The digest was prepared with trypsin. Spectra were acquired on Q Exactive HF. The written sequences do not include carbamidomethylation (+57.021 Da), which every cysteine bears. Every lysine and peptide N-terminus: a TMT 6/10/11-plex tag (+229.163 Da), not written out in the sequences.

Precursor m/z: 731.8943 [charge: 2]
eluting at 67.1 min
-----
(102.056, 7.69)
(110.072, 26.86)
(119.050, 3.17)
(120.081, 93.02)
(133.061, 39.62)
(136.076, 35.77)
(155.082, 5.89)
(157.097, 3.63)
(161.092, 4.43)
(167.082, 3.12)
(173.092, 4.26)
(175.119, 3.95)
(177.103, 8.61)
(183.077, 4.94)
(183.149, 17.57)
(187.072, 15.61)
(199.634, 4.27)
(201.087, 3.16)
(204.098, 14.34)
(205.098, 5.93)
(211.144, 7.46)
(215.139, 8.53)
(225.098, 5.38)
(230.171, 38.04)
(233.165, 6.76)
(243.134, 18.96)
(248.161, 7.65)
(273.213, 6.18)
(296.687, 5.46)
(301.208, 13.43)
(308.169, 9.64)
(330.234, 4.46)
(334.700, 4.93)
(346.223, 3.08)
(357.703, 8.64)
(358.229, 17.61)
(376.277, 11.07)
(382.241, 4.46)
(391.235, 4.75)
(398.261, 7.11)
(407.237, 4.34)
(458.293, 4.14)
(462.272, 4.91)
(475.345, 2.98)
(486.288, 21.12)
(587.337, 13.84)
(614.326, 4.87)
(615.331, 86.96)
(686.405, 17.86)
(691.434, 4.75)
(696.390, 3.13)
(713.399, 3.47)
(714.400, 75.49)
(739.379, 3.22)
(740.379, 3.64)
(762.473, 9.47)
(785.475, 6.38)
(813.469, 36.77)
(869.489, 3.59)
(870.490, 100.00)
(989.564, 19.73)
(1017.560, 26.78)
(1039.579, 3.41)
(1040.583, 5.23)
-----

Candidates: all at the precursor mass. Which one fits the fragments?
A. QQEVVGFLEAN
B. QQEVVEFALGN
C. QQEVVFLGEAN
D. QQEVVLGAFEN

Answer: A (QQEVVGFLEAN). Matches among the b and y ions: 9 for A, 6 for B, 7 for C and 6 for D.

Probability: 99%
Fragment annotation: 870.490 (b6) | 120.081 (imm(F)) | 615.331 (b3) | 714.400 (b4) | 133.061 (y1) | 230.171 (intact tag) | 813.469 (b5) | 1017.560 (b7) | 486.288 (b2) | 989.564 (a7) | 243.134 (int LE) | 686.405 (a4) | 358.229 (b1) | 187.072 (y2-17) | 204.098 (y2) | 587.337 (a3) | 177.103 (int GF-28) | 215.139 (int LE-28) | 102.056 (imm(E)) | 785.475 (a5) | 205.098 (int GF) | 183.077 (int EA-18) | 330.234 (a1) | 173.092 (int EA-28) | 458.293 (a2) | 157.097 (int VG) | 201.087 (int EA) | 696.390 (b4-18)